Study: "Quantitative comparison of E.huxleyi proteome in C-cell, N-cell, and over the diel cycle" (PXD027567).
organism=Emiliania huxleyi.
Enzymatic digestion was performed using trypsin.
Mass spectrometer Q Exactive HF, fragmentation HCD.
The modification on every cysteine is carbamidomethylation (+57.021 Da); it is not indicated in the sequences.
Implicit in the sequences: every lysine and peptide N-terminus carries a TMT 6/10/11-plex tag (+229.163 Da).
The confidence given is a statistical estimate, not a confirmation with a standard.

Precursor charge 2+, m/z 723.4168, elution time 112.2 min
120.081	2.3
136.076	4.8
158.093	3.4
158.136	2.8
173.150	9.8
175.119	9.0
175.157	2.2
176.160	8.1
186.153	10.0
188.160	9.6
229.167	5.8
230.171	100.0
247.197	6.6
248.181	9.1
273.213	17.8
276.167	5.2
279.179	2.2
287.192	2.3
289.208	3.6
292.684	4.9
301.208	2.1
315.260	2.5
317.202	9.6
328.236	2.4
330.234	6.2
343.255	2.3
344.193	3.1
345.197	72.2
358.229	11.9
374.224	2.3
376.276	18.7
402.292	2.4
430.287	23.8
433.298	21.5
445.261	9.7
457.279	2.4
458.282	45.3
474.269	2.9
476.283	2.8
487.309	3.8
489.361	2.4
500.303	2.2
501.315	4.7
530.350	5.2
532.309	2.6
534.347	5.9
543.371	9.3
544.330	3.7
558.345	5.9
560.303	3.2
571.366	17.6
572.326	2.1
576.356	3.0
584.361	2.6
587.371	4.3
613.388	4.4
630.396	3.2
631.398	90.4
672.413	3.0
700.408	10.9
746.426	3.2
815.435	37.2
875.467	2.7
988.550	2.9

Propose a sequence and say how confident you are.
DLIEDPTGK
ID confidence: secure

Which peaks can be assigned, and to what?
230.171 whole tag
317.202 a1
345.197 b1
376.276 y1
430.287 a2
433.298 y2
458.282 b2
534.347 y3
543.371 a3
571.366 b3
613.388 y4-H2O
631.398 y4
672.413 a4
700.408 b4
746.426 y5
815.435 b5
875.467 y6
988.550 y7

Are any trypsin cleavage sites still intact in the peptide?
No.

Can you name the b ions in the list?
b1, b2, b3, b4 and b5.

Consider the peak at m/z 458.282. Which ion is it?
m/z 458.282 corresponds to b2, i.e. the first 2 residues (DL), charge 1+.